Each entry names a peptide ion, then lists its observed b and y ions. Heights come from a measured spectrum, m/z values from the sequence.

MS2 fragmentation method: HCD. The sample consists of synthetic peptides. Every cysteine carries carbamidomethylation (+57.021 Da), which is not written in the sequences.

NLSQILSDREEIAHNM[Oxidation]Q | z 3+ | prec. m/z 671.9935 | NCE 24
147.076 = 2 = y(1);
228.134 = 31 = b(2);
315.166 = 4 = b(3);
408.155 = 3 = y(3);
443.225 = 3 = b(4);
545.214 = 3 = y(4);
556.309 = 3 = b(5);
572.264 = 1 = y(9)^2;
616.251 = 3 = y(5);
629.778 = 2 = y(10)^2;
673.294 = 10 = y(11)^2;
729.335 = 1 = y(6);
729.836 = 24 = y(12)^2;
786.378 = 18 = y(13)^2;
850.407 = 17 = y(14)^2;
893.923 = 100 = y(15)^2;
950.465 = 2 = y(16)^2

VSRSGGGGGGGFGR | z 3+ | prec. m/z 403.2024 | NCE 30
175.119 = 5 = y(1);
187.108 = 2 = b(2);
190.108 = 7 = y(3)^2;
218.619 = 4 = y(4)^2;
232.140 = 22 = y(2);
244.135 = 1 = b(5)^2;
247.130 = 6 = y(5)^2;
275.640 = 4 = y(6)^2;
301.156 = 1 = b(7)^2;
304.151 = 1 = y(7)^2;
329.667 = 2 = b(8)^2;
343.209 = 2 = b(3);
358.178 = 2 = b(9)^2;
379.209 = 19 = y(3);
436.230 = 32 = y(4);
487.262 = 3 = b(5);
493.252 = 32 = y(5);
511.250 = 9 = y(12)^2;
544.284 = 8 = b(6);
550.273 = 19 = y(6);
554.766 = 100 = y(13)^2;
601.305 = 15 = b(7);
607.295 = 6 = y(7);
658.327 = 13 = b(8);
664.316 = 2 = y(8);
715.348 = 6 = b(9);
772.370 = 2 = b(10);
829.391 = 2 = b(11);
865.391 = 2 = y(11)

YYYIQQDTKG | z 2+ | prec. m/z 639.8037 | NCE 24
204.134 = 6 = y(2);
305.182 = 10 = y(3);
327.134 = 65 = b(2);
395.209 = 3 = y(7)^2;
420.209 = 7 = y(4);
476.740 = 12 = y(8)^2;
490.197 = 32 = b(3);
548.267 = 13 = y(5);
558.272 = 5 = y(9)^2;
602.288 = 7 = b(9)^2;
603.281 = 7 = b(4);
676.326 = 33 = y(6);
731.340 = 6 = b(5);
789.410 = 38 = y(7);
952.473 = 100 = y(8);
1115.537 = 11 = y(9)

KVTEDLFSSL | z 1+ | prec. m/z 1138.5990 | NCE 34
132.102 = 2 = y(1);
219.134 = 8 = y(2);
228.171 = 15 = b(2);
306.166 = 5 = y(3);
329.218 = 19 = b(3);
453.234 = 8 = y(4);
458.261 = 37 = b(4);
566.318 = 2 = y(5);
573.288 = 100 = b(5);
686.372 = 71 = b(6);
833.440 = 63 = b(7);
911.436 = 2 = y(8);
920.472 = 27 = b(8);
1007.504 = 18 = b(9)

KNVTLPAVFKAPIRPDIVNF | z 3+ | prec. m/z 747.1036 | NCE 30
166.086 = 94 = y(1);
280.129 = 44 = y(2);
342.214 = 17 = b(3);
443.261 = 7 = b(4);
556.345 = 39 = b(5);
585.356 = 35 = b(11)^2;
724.435 = 22 = b(7);
823.504 = 42 = b(8);
842.483 = 25 = y(15)^2;
860.462 = 8 = y(7);
874.515 = 14 = b(16)^2;
899.025 = 8 = y(16)^2;
931.057 = 14 = b(17)^2;
949.549 = 14 = y(17)^2;
970.572 = 29 = b(9);
980.591 = 49 = b(18)^2;
999.083 = 19 = y(18)^2;
1037.612 = 15 = b(19)^2;
1056.104 = 22 = y(19)^2;
1070.599 = 100 = y(9);
1141.636 = 56 = y(10);
1269.731 = 17 = y(11);
1416.800 = 8 = y(12)

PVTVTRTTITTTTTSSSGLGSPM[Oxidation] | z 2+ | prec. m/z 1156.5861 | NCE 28
166.053 = 5 = y(1);
263.106 = 100 = y(2);
350.138 = 10 = y(3);
407.159 = 4 = y(4);
520.244 = 3 = y(5);
577.265 = 5 = y(6);
664.297 = 3 = y(7);
751.329 = 4 = y(8);
755.441 = 2 = b(7);
838.361 = 4 = y(9);
856.489 = 3 = b(8);
969.573 = 16 = b(9);
982.021 = 3 = b(20)^2;
1025.537 = 5 = b(21)^2;
1040.456 = 3 = y(11);
1070.620 = 7 = b(10);
1171.668 = 6 = b(11);
1272.716 = 6 = b(12);
1373.763 = 7 = b(13);
1474.811 = 5 = b(14);
1561.843 = 2 = b(15);
1648.875 = 3 = b(16);
1735.907 = 5 = b(17);
1906.013 = 4 = b(19)

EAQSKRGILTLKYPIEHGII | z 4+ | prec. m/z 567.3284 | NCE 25
132.102 = 32 = y(1);
201.087 = 3 = b(2);
245.186 = 9 = y(2);
389.727 = 44 = y(7)^2;
471.258 = 26 = y(8)^2;
492.285 = 6 = b(9)^2;
496.956 = 38 = b(13)^3;
529.307 = 6 = b(14)^3;
542.809 = 3 = b(10)^2;
567.002 = 41 = b(15)^3;
568.309 = 3 = y(5);
599.351 = 15 = b(11)^2;
610.016 = 3 = b(16)^3;
646.723 = 12 = y(17)^3;
655.702 = 15 = b(17)^3;
663.399 = 41 = b(12)^2;
674.709 = 100 = b(18)^3;
681.393 = 6 = y(6);
689.409 = 15 = y(18)^3;
712.404 = 59 = b(19)^3;
744.930 = 24 = b(13)^2;
778.446 = 41 = y(7);
941.509 = 6 = y(8)